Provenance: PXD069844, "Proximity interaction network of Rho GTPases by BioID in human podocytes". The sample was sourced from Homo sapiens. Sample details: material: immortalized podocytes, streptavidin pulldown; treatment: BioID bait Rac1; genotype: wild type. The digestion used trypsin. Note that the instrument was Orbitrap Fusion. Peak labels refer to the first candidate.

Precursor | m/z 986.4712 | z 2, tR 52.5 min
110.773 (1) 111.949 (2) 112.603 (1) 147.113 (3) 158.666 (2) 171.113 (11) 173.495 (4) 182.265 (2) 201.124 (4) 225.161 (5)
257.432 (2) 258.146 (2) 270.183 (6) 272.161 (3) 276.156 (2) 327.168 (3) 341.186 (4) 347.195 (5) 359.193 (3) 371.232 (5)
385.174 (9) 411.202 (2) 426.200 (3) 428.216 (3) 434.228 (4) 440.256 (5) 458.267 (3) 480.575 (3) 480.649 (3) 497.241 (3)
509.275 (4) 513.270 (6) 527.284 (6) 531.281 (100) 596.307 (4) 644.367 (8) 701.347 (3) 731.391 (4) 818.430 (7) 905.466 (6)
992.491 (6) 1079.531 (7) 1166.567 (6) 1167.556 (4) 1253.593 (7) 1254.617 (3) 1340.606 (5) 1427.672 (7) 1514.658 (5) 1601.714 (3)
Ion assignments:
147.11,y1
171.11,b2
201.12,internal VT
258.15,y2-H2O
270.18,b3
272.16,internal AVT
276.16,y2
347.20,y3
359.19,internal AVTS
371.23,b4
385.17,internal PSAE
434.23,y4
440.26,b5-H2O
458.27,b5
513.27,y5-H2O
527.28,b6-H2O
531.28,y5
644.37,y6
701.35,b8-H2O
731.39,y7
818.43,y8
905.47,y9
992.49,y10
1079.53,y11
1166.57,y12
1253.59,y13
1340.61,y14
1427.67,y15
1514.66,y16
1601.71,y17
Peptide: VAVTSSSSSSSSSSSIPSAEK, almost certain
Elemental formula: C78H134N22O37
Precursor mass error: -0.1 ppm
Share of listed intensity explained: 81%
Cleavages seen: 19 of 20
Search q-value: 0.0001
From protein: Myosin phosphatase Rho-interacting protein (MPRIP, Q6WCQ1)
Position in protein: 175-195
Order not shown by the fragments: V1-A2